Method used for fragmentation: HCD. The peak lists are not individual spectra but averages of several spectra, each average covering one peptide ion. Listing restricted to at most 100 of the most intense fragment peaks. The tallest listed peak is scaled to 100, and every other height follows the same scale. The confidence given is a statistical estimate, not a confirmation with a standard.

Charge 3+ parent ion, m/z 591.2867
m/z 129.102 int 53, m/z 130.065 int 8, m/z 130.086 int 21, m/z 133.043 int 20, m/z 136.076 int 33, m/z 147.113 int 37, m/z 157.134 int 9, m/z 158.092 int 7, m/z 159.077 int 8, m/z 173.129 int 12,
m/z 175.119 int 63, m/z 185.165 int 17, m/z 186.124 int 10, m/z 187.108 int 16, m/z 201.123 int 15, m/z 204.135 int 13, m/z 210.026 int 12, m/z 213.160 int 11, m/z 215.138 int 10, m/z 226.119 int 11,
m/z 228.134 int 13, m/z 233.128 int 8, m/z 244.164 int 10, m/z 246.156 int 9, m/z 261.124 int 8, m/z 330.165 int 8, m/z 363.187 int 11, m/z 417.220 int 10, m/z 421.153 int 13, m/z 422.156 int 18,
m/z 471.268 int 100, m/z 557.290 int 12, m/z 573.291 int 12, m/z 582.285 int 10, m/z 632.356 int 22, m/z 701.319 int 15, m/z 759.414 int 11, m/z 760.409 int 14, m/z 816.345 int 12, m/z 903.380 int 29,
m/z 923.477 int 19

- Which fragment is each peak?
  175.119: y1 +R, 246.156: y2 +A, 471.268: y4 +PQ, 701.319: y6 +DD, 816.345: y7 +D, 903.380: y8 +S, 228.134: b2 +VQ, 557.290: b5 +TEV, 158.092: y1-NH3, 330.165: internal TEV

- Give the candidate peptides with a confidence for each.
  VQTEVAQLSDDDPQAR [0.99]

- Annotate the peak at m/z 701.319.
  The peak at m/z 701.319 is assigned to y6, which represents the last 6 residues (DDPQAR), charge 1+.